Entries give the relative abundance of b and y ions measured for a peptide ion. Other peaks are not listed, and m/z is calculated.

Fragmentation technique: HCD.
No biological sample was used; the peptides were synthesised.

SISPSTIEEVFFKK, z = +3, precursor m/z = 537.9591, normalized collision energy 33
147.113 302 y1
201.123 999 b2
275.208 261 y2
285.176 35 y4^2
288.155 170 b3
334.710 34 y5^2
399.231 66 y6^2
422.276 266 y3
463.753 19 y7^2
472.240 63 b5
520.295 79 y8^2
569.345 397 y4
570.819 74 y9^2
573.288 20 b6
614.335 244 y10^2
662.861 691 y11^2
668.413 204 y5
686.372 28 b7
706.377 908 y12^2
797.456 264 y6
815.415 13 b8
926.498 572 y7
1039.582 277 y8
1140.630 255 y9
1227.662 340 y10
1324.715 10 y11

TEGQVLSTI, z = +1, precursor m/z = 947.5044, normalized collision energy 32
132.102 18 y1
231.098 827 b2
233.150 134 y2
288.119 157 b3
320.182 65 y3
416.178 999 b4
515.246 500 b5
532.334 38 y5
628.330 99 b6

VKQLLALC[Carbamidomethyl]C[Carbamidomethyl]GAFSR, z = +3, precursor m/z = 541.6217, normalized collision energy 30
175.119 81 y1
228.171 73 b2
262.151 114 y2
349.158 75 y6^2
356.229 64 b3
383.763 11 b7^2
409.219 288 y3
429.173 275 y7^2
469.313 88 b4
480.257 198 y4
485.715 63 y8^2
521.234 11 y9^2
537.278 895 y5
572.304 39 b10^2
582.397 133 b5
653.434 377 b6
697.309 999 y6
766.519 203 b7
857.339 591 y7
926.549 40 b8
970.423 77 y8
1041.460 40 y9

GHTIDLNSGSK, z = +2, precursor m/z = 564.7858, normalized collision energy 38
147.113 428 y1
195.088 999 b2
234.145 149 y2
291.166 69 y3
296.135 293 b3
378.198 173 y4
492.241 139 y5
605.325 170 y6
637.330 53 b6
720.352 196 y7
751.373 556 b7
833.436 215 y8
895.427 104 b9
934.484 247 y9

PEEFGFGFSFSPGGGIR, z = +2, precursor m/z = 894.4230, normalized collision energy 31
175.119 155 y1
227.103 754 b2
345.224 58 y3
356.145 736 b3
503.214 205 b4
556.320 524 y6
560.235 131 b5
643.352 338 y7
707.304 144 b6
764.325 67 b7
781.375 60 y15^2
790.421 286 y8
877.453 670 y9
1024.521 326 y10
1081.542 999 y11
1228.611 357 y12
1285.632 679 y13
1432.701 343 y14
1561.743 227 y15
1690.786 85 y16

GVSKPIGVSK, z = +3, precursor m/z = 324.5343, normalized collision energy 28
147.113 92 y1
157.097 154 b2
234.145 226 y2
244.129 29 b3
300.689 130 y6^2
333.213 47 y3
372.224 22 b4
390.235 313 y4
408.253 48 y8^2
469.277 26 b5
503.319 104 y5
582.361 57 b6
600.372 999 y6

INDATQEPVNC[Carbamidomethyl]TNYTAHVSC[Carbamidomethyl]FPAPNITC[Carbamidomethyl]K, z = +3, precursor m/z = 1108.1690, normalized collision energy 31
147.113 35 y1
228.134 196 b2
307.143 319 y2
343.161 576 b3
408.191 428 y3
414.198 123 b4
515.246 63 b5
521.275 112 y4
635.318 64 y5
643.305 66 b6
732.371 999 y6
772.347 170 b7
803.408 106 y7
900.461 659 y8
990.459 32 y17^2
1040.983 54 y18^2
1047.529 161 y9
1120.998 86 y19^2
1178.019 216 y20^2
1207.560 77 y10
1276.080 414 y22^2
1294.592 388 y11
1340.601 89 y23^2
1393.660 171 y12
1404.631 33 y24^2
1455.154 50 y25^2
1530.719 165 y13
1548.186 34 y27^2
1601.756 68 y14
1702.804 81 y15

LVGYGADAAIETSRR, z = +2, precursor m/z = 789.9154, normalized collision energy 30
175.119 187 y1
213.160 139 b2
270.181 136 b3
331.220 12 y2
416.735 18 y7^2
418.252 17 y3
433.245 22 b4
452.254 999 y8^2
490.266 8 b5
509.767 43 y9^2
519.300 124 y4
561.303 14 b6
573.797 64 y11^2
648.342 55 y5
655.328 111 y12^2
676.330 117 b7
683.839 415 y13^2
733.373 159 y14^2
761.426 41 y6
818.404 21 b9
832.464 41 y7
903.501 213 y8
931.488 11 b10
1018.528 32 y9
1060.531 15 b11
1089.565 14 y10
1146.586 62 y11
1309.650 10 y12
1366.671 55 y13
1404.712 61 b14

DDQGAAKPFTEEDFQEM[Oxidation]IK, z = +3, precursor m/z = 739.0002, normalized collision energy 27
147.113 216 y1
231.061 386 b2
260.197 93 y2
332.670 21 y5^2
359.120 242 b3
406.205 96 y6^2
407.232 113 y3
416.141 188 b4
463.718 37 y7^2
487.178 129 b5
536.275 293 y4
558.215 118 b6
645.286 43 b12^2
664.333 369 y5
686.310 49 b7
702.799 58 b13^2
765.345 299 y12^2
811.402 318 y6
829.393 223 y13^2
864.911 329 y14^2
900.430 230 y15^2
926.429 434 y7
928.940 999 y16^2
930.432 116 b9
992.970 65 y17^2
1031.479 56 b10
1055.471 306 y8
1160.522 68 b11
1184.514 106 y9
1285.562 68 y10
1289.564 36 b12
1404.591 46 b13
1529.683 206 y12

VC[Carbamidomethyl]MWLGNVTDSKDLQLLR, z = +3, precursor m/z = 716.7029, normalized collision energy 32
175.119 154 y1
260.106 979 b2
288.203 57 y2
391.147 248 b3
401.287 70 y3
486.795 74 y8^2
529.346 86 y4
544.309 41 y9^2
577.226 71 b4
594.833 140 y10^2
642.430 191 y5
644.367 82 y11^2
690.310 44 b5
701.388 124 y12^2
729.899 999 y13^2
757.457 195 y6
786.441 790 y14^2
879.481 689 y15^2
885.552 63 y7
945.001 603 y16^2
972.584 189 y8
1025.016 93 y17^2
1087.611 161 y9
1188.658 409 y10
1287.727 65 y11
1401.770 34 y12
1458.791 110 y13
1571.875 30 y14

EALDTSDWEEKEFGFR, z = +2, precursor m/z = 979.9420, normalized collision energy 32
175.119 282 y1
201.087 999 b2
314.171 169 b3
322.187 92 y2
379.209 448 y3
429.198 183 b4
521.254 14 y8^2
526.277 762 y4
530.246 78 b5
614.293 261 y9^2
617.278 28 b6
655.320 567 y5
671.807 131 y10^2
715.323 244 y11^2
732.305 93 b7
765.847 487 y12^2
783.415 592 y6
823.360 298 y13^2
879.902 288 y14^2
912.457 660 y7
915.421 92 y15^2
918.384 32 b8
1041.500 683 y8
1047.427 35 b9
1227.579 779 y9
1304.564 16 b11
1342.606 429 y10
1429.638 520 y11
1433.607 33 b12
1530.686 333 y12
1580.675 16 b13
1645.713 316 y13
1758.797 42 y14

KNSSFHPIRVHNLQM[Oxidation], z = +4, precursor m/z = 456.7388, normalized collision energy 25
166.053 610 y1
294.112 43 y2
351.172 149 b6^2
435.239 85 b11^3
473.253 357 b12^3
510.948 650 b13^3
553.634 999 b14^3
562.306 101 y9^2
564.278 117 b5
652.355 43 b11^2
701.337 48 b6
709.376 89 b12^2
765.918 255 b13^2

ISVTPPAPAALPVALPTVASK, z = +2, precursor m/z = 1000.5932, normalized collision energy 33
147.113 36 y1
201.123 149 b2
234.145 94 y2
300.192 29 b3
305.182 126 y3
401.239 95 b4
404.250 51 y4
498.292 17 b5
548.342 12 y11^2
602.351 388 y6
666.382 69 b7
667.906 25 y14^2
703.424 11 y15^2
715.435 82 y7
751.951 27 y16^2
786.472 77 y8
800.477 999 y17^2
851.001 11 y18^2
982.593 356 y10
1095.677 56 y11
1166.714 26 y12
1237.751 14 y13
1334.804 203 y14
1405.841 37 y15
1502.894 84 y16
1599.947 122 y17